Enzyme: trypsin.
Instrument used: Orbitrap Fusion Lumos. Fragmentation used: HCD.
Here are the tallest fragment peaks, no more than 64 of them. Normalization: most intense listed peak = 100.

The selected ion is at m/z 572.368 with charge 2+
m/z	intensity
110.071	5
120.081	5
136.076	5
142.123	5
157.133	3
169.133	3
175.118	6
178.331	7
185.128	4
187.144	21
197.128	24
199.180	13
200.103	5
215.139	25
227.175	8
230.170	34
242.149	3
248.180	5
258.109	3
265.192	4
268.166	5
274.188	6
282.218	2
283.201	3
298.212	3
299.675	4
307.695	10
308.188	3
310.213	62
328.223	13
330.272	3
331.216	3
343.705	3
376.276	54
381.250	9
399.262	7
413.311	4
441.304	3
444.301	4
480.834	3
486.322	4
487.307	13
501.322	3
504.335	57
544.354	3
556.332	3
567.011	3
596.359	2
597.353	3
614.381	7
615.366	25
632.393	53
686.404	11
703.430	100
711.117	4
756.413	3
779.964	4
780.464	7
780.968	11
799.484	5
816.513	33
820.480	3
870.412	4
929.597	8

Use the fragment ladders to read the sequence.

For precursor m/z 572.368 and charge 2+: neutral mass 1142.721 Da.

y ladder as read from the C-terminus, with water plus a proton (19.018) as the base:
y1 376.276: +357.258 = K(+229.16)
y2 504.335: +128.059 = Q
y3 632.393: +128.058 = Q
y4 703.430: +71.037 = A
y5 816.513: +113.083 = L/I
y6 929.597: +113.084 = L/I
From the last y ion to the intact peptide (MH+): 214.13 = maybe L/I + T; order not shown

The b series goes from the N-terminus, and its starting value is a proton (1.007):
b2 215.139: +214.132 = maybe L/I + T; order not shown
b3 328.223: +113.084 = L/I
b4 441.304: +113.081 = L/I

Partial sequence: (214.132 Da)LLAQQK[TMT6plex]. L stands for leucine or isoleucine, which have the same mass.

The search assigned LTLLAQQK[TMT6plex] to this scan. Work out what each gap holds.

214.132: LT, 214.132 by calculation
The peptide's calculated mass is 1142.723 Da.

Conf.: high, 99%
Interpreted peaks: 157.133: int. LA-28; 185.128: int. LA; 187.144: a2; 197.128: b2-18; 199.180: int. LL-28; 200.103: int. AQ; 215.139: b2; 227.175: int. LL; 230.170: cleaved tag; 298.212: int. LLA; 310.213: b3-18; 328.223: b3; 343.705: y4-17(2+); 376.276: y1; 399.262: int. TLLA; 413.311: a4; 441.304: b4; 486.322: y2-18; 487.307: y2-17; 504.335: y2; 614.381: y3-18; 615.366: y3-17; 632.393: y3; 686.404: y4-17; 703.430: y4; 799.484: y5-17; 816.513: y5; 929.597: y6